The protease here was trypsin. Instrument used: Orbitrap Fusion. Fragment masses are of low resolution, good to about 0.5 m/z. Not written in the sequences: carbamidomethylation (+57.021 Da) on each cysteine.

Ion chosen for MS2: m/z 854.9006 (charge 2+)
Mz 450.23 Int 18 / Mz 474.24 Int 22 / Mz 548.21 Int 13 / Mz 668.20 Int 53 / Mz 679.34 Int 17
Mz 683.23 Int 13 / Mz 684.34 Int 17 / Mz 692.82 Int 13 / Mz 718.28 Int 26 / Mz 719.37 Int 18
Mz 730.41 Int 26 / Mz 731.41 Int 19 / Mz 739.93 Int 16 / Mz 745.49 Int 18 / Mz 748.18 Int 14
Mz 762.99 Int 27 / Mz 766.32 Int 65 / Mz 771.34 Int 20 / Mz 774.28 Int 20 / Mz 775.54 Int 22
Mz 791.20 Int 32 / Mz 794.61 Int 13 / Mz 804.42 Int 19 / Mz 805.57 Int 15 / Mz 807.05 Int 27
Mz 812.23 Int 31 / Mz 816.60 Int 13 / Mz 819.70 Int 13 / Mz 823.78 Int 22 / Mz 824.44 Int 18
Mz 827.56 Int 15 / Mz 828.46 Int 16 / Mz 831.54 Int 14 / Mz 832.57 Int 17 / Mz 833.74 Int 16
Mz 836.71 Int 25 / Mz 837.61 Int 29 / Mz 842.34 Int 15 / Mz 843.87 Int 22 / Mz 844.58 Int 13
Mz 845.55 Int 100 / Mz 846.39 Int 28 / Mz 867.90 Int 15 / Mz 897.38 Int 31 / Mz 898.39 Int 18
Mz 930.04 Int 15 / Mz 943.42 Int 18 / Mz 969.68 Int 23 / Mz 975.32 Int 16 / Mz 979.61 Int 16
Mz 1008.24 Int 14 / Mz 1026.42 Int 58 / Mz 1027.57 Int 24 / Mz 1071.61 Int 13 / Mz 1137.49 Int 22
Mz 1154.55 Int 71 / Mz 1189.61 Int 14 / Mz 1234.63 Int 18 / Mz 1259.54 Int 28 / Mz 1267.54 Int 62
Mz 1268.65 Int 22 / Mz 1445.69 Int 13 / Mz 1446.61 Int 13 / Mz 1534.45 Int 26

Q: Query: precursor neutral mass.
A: With 1.00728 as the proton mass, (m/z − 1.00728) × 2 = 1707.787 Da.

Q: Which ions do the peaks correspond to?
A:
450.23 → y4
679.34 → y6
766.32 → y7
897.38 → y8
1026.42 → y9
1154.55 → y10
1267.54 → y11
683.23 → b7
812.23 → b8
943.42 → b9
1259.54 → b12
548.21 → y5-17
1137.49 → y10-17
845.55 → prec-18^2
898.39 → y8 M+1
1027.57 → y9 M+1
1268.65 → y11 M+1

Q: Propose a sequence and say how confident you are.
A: {"PATTALQEMSNDGAFR": "99%"}

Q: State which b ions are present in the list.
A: b7, b8, b9 and b12.

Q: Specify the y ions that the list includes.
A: y4, y6, y7, y8, y9, y10 and y11.

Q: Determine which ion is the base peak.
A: The peak at m/z 845.55 comes from prec-18^2, that is, the whole peptide after loss of water.